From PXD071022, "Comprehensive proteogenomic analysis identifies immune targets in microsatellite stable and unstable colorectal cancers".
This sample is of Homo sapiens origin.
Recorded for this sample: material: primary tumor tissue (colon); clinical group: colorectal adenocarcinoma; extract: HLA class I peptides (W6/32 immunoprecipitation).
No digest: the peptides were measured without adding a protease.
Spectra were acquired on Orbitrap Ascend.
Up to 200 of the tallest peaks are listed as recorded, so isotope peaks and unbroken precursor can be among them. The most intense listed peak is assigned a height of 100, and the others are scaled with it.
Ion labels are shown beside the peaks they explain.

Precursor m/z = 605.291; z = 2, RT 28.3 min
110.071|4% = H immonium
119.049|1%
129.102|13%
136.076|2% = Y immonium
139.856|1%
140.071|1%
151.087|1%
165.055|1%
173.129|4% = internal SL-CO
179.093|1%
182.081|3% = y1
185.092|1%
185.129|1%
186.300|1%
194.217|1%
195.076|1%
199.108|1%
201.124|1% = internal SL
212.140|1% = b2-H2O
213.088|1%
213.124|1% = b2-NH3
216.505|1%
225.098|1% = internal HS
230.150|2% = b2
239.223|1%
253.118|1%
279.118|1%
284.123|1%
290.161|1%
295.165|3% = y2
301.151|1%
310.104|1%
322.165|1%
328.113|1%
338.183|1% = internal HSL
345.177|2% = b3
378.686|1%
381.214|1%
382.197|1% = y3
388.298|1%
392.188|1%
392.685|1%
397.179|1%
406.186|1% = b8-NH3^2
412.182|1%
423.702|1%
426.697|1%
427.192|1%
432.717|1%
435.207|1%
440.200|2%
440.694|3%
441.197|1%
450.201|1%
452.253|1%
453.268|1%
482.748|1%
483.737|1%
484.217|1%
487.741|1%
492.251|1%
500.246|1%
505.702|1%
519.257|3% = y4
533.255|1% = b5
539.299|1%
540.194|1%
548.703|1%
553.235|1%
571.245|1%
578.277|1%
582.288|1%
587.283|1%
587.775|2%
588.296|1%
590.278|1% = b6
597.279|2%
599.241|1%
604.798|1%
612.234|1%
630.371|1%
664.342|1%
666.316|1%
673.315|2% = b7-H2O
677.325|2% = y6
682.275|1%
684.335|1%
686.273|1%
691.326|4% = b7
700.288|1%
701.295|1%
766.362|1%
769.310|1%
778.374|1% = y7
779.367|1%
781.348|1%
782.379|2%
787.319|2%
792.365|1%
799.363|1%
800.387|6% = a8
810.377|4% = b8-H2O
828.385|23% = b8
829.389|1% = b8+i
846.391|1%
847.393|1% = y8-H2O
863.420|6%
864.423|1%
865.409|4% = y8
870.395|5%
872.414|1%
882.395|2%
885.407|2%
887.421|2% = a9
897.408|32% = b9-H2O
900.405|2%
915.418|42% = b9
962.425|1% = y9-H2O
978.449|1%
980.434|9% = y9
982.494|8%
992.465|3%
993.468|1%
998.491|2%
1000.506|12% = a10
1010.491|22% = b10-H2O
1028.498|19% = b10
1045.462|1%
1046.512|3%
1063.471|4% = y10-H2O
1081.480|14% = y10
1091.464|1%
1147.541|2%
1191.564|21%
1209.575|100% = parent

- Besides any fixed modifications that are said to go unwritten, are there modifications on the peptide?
  No modifications to list.

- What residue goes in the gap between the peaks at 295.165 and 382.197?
  The observed gap, 87.032, agrees with the residue mass of serine (S), 87.032.

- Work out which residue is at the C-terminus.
  Tyrosine, symbol Y.

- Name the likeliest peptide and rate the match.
  KTDSTGTHSLY
Estimated probability: 99%

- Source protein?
  Signal-induced proliferation-associated 1-like protein 1 (SIPA1L1, O43166), residues 664 to 674 (other genes whose proteins hold it: 3).

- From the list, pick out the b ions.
  b2, b3, b5, b6, b7, b8, b9 and b10.

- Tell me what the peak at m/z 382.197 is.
  Ion: y3. m/z: 382.197. Corresponds to the last 3 residues (SLY), charge 1+.

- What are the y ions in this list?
  y1, y2, y3, y4, y6, y7, y8, y9 and y10.